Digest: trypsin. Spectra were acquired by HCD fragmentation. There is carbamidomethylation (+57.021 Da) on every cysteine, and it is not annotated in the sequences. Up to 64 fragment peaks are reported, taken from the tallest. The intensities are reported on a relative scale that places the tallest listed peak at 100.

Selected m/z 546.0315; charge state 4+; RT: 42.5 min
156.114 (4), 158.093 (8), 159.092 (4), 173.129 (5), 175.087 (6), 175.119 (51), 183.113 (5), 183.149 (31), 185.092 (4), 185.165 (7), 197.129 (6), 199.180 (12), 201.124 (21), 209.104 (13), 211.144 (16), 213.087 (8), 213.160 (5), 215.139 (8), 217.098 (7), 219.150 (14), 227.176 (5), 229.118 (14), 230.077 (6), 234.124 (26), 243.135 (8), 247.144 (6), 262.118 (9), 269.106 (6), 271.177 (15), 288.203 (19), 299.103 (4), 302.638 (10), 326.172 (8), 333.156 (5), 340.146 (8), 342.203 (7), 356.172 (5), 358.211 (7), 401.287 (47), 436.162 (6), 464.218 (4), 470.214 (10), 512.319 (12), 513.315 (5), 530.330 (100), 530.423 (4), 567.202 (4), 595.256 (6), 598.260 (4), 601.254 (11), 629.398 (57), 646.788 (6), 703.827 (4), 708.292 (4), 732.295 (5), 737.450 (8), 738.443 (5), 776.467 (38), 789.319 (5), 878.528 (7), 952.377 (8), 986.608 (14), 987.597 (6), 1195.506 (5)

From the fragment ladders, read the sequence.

The precursor has m/z 546.0315 and charge 4+, which gives a neutral mass of 2180.097 Da.

y series | from C-terminus | start H2O + H+ (19.018):
y1 175.119: +156.101 = R
y2 288.203: +113.084 = L/I
y3 401.287: +113.084 = L/I
y4 530.330: +129.043 = E
y5 629.398: +99.068 = V
y6 776.467: +147.069 = F
y8 986.608: +210.141 = a gap that could be L/I + P
End of the y ladder to MH+: 1194.50 = an open gap

b ladder, starting at 1.007 for a proton, read from the N-terminus:
b2 262.118: +261.111 = a gap that could be F + N
b3 333.156: +71.038 = A
b4 470.214: +137.058 = H
b5 601.254: +131.040 = M
b6 732.295: +131.041 = M
b7 789.319: +57.024 = G
b8 952.377: +163.058 = Y
b10 1195.506: +243.129 = a gap that could be D + K, or R + S

So far the sequence reads [261.111]AHMMGY[243.129][210.141]FVELLR, with masses in place of the unread parts. Mass does not tell L from I, so L stands for either.

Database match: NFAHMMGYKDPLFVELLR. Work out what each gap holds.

Gap 261.111 -> NF (261.111)
Gap 243.129 -> KD (243.122)
Gap 210.141 -> PL (210.137)
The whole peptide comes to 2180.091 Da, against 2180.097 measured.

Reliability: 99%
Fragment ions:
175.119	y1 +R
288.203	y2 +L
401.287	y3 +L
530.330	y4 +E
629.398	y5 +V
776.467	y6 +F
986.608	y8 +PL
262.118	b2 +NF
333.156	b3 +A
470.214	b4 +H
601.254	b5 +M
732.295	b6 +M
789.319	b7 +G
952.377	b8 +Y
1195.506	b10 +KD
598.260	b10++
646.788	b11++ +P
158.093	y1-NH3
271.177	y2-NH3
512.319	y4-H2O
234.124	a2
183.149	internal PL-CO
185.092	internal DP-CO
199.180	internal LL-CO
201.124	internal VE-CO
209.104	internal AH
211.144	internal PL
213.087	internal DP
215.139	internal EL-CO
219.150	internal FV-CO
227.176	internal LL
229.118	internal VE
243.135	internal EL
247.144	internal FV
269.106	internal HM
326.172	internal DPL
340.146	internal AHM
342.203	internal VEL
356.172	internal FAH
358.211	internal PLF
464.218	internal GYKD